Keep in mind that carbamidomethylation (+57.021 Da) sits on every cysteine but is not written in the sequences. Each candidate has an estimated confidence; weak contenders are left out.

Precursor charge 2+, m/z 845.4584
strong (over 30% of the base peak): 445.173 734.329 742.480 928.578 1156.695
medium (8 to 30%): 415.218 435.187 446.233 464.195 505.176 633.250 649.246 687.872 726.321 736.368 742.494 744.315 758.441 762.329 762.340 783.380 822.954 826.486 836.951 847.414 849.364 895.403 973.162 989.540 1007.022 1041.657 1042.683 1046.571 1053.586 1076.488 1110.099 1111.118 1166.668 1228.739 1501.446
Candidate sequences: {"EEGFADLSVQILGIAK": 0.90}
Modifications: none
Calculated mass: 1688.8985 Da
Precursor neutral mass: 1688.902 Da
Residues whose order the peaks leave open: E1-A5, I11-K16
Matched peaks:
415.22	internal DLSV
445.17	b4-H2O
649.25	b6
742.48	y7
744.32	b7-H2O
762.33	b7
836.95	prec-NH3++
849.36	b8
928.58	y9
1041.66	y10
1076.49	b10
1156.70	y11

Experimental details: organism=Candidatus Lokiarchaeum ossiferum. Sample conditions: material: formaldehyde-crosslinked cell lysate; treatment: IgG beads (control); extract: immunoprecipitation, on-bead digest. The proteins had been digested by trypsin. For these measurements the instrument was timsTOF HT.